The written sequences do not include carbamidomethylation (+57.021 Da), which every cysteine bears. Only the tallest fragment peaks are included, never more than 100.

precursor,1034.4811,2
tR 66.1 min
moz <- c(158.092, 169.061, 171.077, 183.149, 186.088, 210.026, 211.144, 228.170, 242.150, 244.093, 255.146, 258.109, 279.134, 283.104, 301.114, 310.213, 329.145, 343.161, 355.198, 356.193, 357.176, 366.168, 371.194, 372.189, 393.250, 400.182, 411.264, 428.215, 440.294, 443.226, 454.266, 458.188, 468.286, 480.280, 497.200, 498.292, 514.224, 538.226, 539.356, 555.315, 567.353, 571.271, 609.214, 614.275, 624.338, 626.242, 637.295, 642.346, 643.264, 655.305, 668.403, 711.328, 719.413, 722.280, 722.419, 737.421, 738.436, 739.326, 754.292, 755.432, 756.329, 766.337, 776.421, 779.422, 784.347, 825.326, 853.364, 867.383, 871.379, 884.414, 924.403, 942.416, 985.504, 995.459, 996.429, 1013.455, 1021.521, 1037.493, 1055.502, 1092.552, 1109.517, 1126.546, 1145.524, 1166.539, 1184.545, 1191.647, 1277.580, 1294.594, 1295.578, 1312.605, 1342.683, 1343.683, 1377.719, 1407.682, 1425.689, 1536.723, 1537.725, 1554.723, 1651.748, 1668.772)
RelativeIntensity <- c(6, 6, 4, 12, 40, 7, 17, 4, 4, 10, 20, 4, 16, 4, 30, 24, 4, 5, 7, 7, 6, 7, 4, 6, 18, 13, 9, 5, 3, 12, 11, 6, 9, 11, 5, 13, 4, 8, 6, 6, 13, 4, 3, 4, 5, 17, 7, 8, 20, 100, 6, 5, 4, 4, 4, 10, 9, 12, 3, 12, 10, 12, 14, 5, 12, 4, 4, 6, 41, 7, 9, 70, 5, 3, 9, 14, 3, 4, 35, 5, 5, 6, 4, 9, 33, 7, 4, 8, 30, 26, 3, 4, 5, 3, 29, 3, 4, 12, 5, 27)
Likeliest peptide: NADVNELQEIASEPDSTHV 0.99
Chemical formula: C85H134N24O36
Theoretical neutral mass: 2066.9393 Da
Precursor error: +4.1 ppm
Backbone bonds with an ion: 15 of 18
Residues the ladder does not order: N1-A2, P14-D15, H18-V19
Fragment assignments:
- a2, 158.092
- b2-NH3, 169.061
- b2, 186.088
- internal-LQ, 242.150
- internal-NE, 244.093
- y2, 255.146
- internal-QE, 258.109
- b3-H2O, 283.104
- b3, 301.114
- internal-DVN, 329.145
- internal-VNE, 343.161
- y3, 356.193
- internal-NEL, 357.176
- internal-ELQ, 371.194
- a4, 372.189
- b4, 400.182
- y4, 443.226
- internal-DVNE, 458.188
- b5-NH3, 497.200
- b5, 514.224
- internal-PDSTH, 538.226
- b6-NH3, 626.242
- y6-H2O, 637.295
- b6, 643.264
- y6, 655.305
- b7-NH3, 739.326
- y7-H2O, 766.337
- y7, 784.347
- y8-H2O, 853.364
- b8-NH3, 867.383
- y8, 871.379
- b8, 884.414
- y9-H2O, 924.403
- y9, 942.416
- b9-NH3, 996.429
- b9, 1013.455
- y10-H2O, 1037.493
- y10, 1055.502
- b10-NH3, 1109.517
- b10, 1126.546
- y11-H2O, 1166.539
- y11, 1184.545
- y12-H2O, 1294.594
- y12-NH3, 1295.578
- y12, 1312.605
- y13-H2O, 1407.682
- y13, 1425.689
- y14-H2O, 1536.723
- y14-H2O isotope, 1537.725
- y14, 1554.723
- y15-NH3, 1651.748
- y15, 1668.772

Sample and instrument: The sample was obtained from Homo sapiens. Experimental condition: material: lung tissue; clinical group: lung adenocarcinoma tumor; method: nanoLC-MS/MS, Q Exactive Plus, data-dependent, label-free. Fragmentation used: HCD.